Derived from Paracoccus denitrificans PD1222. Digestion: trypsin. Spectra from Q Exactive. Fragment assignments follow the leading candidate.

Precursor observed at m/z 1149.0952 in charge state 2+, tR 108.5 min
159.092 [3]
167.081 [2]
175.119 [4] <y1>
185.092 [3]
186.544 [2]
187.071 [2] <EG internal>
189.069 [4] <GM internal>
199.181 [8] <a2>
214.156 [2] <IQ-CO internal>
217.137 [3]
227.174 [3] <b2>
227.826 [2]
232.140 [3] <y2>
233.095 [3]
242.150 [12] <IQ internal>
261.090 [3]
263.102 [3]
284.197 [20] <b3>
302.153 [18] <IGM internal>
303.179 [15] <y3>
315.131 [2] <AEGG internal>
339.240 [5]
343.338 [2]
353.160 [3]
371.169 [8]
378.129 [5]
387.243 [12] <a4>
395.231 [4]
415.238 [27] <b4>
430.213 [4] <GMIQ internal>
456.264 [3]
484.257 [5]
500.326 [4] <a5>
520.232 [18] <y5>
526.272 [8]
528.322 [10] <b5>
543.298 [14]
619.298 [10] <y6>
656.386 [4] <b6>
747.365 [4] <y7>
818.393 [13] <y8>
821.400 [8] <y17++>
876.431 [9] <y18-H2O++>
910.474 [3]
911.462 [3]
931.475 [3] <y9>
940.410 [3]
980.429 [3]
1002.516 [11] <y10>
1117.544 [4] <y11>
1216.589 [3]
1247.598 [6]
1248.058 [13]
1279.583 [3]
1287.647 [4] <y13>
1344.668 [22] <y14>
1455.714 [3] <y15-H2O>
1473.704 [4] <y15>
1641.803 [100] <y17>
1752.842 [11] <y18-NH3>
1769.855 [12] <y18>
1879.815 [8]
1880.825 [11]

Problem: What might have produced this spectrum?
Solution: LIGMIQPAEGGLDALAQVGC[Carbamidomethyl]AGR
Confidence: confident, 99%

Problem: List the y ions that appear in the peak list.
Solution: y1, y2, y3, y5, y6, y7, y8, y9, y10, y11, y13, y14, y15, y17 and y18.

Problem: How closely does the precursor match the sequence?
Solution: Using the theoretical m/z of 1149.0907, one obtains an error of +3.9 ppm.

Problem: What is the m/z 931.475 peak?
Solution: m/z 931.475 corresponds to y9, i.e. the last 9 residues (LAQVGCAGR), charge 1+.